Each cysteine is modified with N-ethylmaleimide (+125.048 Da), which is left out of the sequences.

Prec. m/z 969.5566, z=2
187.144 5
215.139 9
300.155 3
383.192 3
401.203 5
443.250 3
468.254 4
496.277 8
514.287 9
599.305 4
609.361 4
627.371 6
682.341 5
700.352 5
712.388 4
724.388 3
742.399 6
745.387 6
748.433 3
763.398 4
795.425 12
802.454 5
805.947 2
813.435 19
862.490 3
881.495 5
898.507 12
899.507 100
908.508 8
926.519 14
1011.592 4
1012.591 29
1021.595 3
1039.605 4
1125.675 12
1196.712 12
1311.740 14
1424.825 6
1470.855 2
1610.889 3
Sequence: TLIDALDAILPPAR[+10.0083]PTDK[+8.0142] - very high
Elemental formula: C74[13C]12H146N16[15N]6O27; Precursor error: +1.8 ppm; Protein: Elongation factor 1-alpha 1 (eEF1alpha1, P08736); Protein's organism: Drosophila melanogaster; Neutral mass: 1937.099 Da
Matched peaks: 187.14: a2; 215.14: b2; 300.16: IDA internal; 443.25: b4; 468.25: y4; 496.28: b5-H2O; 514.29: b5; 609.36: b6-H2O; 627.37: b6; 724.39: b7-H2O; 742.40: b7; 748.43: y14^2+; 795.43: b8-H2O; 802.45: y7; 805.95: y15^2+; 813.44: b8; 862.49: y16^2+; 881.50: y8-H2O; 899.51: y8; 908.51: b9-H2O; 926.52: b9; 1012.59: y9; 1021.60: b10-H2O; 1039.61: b10; 1125.68: y10; 1196.71: y11; 1311.74: y12; 1424.83: y13; 1470.86: b14; 1610.89: y15

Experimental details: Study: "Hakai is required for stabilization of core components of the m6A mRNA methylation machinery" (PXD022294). Sample organism: Drosophila melanogaster. Experimental condition: strain: S2R+; material: cells; silac mix: Hakai knockdown (heavy) vs lacZ control knockdown (light), forward. Cleavage enzyme: trypsin. Setup: Q Exactive Plus, HCD.